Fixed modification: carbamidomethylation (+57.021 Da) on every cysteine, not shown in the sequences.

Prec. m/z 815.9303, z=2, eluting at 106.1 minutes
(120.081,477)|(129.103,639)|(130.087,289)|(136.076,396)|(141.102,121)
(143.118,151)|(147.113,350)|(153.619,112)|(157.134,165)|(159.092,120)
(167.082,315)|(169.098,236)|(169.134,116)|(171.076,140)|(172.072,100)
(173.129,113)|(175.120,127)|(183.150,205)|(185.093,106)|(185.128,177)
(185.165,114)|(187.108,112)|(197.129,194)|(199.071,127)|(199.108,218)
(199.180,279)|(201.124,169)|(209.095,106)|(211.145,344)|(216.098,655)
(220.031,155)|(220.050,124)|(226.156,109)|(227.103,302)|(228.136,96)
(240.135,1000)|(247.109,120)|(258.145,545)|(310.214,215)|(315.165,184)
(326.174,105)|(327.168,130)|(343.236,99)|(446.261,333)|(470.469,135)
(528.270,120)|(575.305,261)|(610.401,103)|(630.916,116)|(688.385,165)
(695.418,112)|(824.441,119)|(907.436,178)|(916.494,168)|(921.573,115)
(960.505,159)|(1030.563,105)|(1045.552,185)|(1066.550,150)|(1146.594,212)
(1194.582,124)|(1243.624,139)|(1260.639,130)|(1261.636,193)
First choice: GSLINTEDLIEGIEK
ID confidence: near certain
Modified residues: none
Calculated mass: 1629.8461 Da
Error: -0.1 ppm
Bond coverage: 9 of 14
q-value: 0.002
Order not fixed by the main ion series: G1-L3, D8-L9, G12-E14
Peak assignments:
147.113 y1 +K
446.261 y4 +GIE
575.305 y5 +E
688.385 y6 +I
916.494 y8 +DL
1045.552 y9 +E
1146.594 y10 +T
1260.639 y11 +N
258.145 b3 +GSL
129.103 y1-18
130.087 y1-17
1243.624 y11-17
240.135 b3-18
1261.636 y11 13C

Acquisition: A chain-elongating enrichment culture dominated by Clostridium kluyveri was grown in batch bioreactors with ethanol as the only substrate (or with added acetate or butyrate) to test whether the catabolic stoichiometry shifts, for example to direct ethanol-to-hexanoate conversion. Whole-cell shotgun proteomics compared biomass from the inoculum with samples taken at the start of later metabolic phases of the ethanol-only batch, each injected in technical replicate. Digestion enzyme: trypsin. Precursors were fragmented using HCD; instrument: Q Exactive.